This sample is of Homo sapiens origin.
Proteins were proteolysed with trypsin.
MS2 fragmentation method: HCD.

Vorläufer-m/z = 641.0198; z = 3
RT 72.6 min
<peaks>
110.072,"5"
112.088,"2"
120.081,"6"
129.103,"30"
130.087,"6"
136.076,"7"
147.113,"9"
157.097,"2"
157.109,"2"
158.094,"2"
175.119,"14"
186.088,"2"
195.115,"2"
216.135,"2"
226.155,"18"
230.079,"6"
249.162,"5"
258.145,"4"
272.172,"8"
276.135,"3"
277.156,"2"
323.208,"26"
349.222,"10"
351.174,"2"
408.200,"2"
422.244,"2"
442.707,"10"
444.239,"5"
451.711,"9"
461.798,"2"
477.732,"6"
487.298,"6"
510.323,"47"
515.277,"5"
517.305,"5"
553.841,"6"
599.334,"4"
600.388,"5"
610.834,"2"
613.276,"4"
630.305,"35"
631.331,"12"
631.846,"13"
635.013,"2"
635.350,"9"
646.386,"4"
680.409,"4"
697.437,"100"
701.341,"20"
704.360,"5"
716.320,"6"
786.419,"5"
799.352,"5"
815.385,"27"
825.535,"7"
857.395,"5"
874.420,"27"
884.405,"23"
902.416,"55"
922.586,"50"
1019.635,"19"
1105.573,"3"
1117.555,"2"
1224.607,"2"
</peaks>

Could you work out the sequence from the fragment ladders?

The precursor has m/z 641.0198 and charge 3+, which gives a neutral mass of 1920.038 Da.

y series, C-terminal residue first, counted from water plus a proton (19.018):
y1 175.119: +156.101 = R
y2 272.172: +97.053 = P
y4 487.298: +215.126 = maybe K + S; order not shown
y5 600.388: +113.090 = L/I
y6 697.437: +97.049 = P
y7 825.535: +128.098 = K
y8 922.586: +97.051 = P
y9 1019.635: +97.049 = P
Beyond the last y ion, up to the whole peptide (MH+): 901.41 = a stretch that the mass alone does not identify

The b-ion series, read from the N-terminus, with a start of 1.007 (one proton):
b(n) 444.239: +443.232 = a stretch that the mass alone does not identify
b(n) 515.277: +71.038 = A
b(n) 630.305: +115.028 = D
b(n) 701.341: +71.036 = A
b(n) 815.385: +114.044 = N
b(n) 902.416: +87.031 = S
b(n) 1224.607: +322.191 = a stretch that the mass alone does not identify

Result: [gap 443.232]ADANSPPKPL[gap 215.126]PR, incomplete where a mass is shown. L = Leu or Ile.

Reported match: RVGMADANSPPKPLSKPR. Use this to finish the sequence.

The gap of 443.232 is RVGM, calculated 443.231.
The gap of 215.126 is SK, calculated 215.127.
Calculated mass 1920.036 Da; observed 1920.038 Da.

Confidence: 99%
Ion assignments:
  112.088 imm R-NH3
  129.103 int(VG-CO)
  157.097 int(VG)
  157.109 y1-H2O
  158.094 y1-NH3
  175.119 y1
  186.088 int(AN)
  195.115 int(PP)
  216.135 int(SK)
  226.155 int(PK)
  258.145 b5(2+)
  272.172 y2
  323.208 int(PPK)
  349.222 y6(2+)
  351.174 b7(2+)
  408.200 b8(2+)
  442.707 b9-H2O(2+)
  444.239 b4
  451.711 b9(2+)
  461.798 y8(2+)
  487.298 y4
  510.323 y9(2+)
  515.277 b5
  553.841 y10(2+)
  600.388 y5
  613.276 b6-NH3
  630.305 b6
  635.013 p-H2O(3+)
  635.350 p-NH3(3+)
  680.409 y6-NH3
  697.437 y6
  701.341 b7
  815.385 b8
  825.535 y7
  874.420 a9
  884.405 b9-H2O
  902.416 b9
  922.586 y8
  1019.635 y9
  1224.607 b12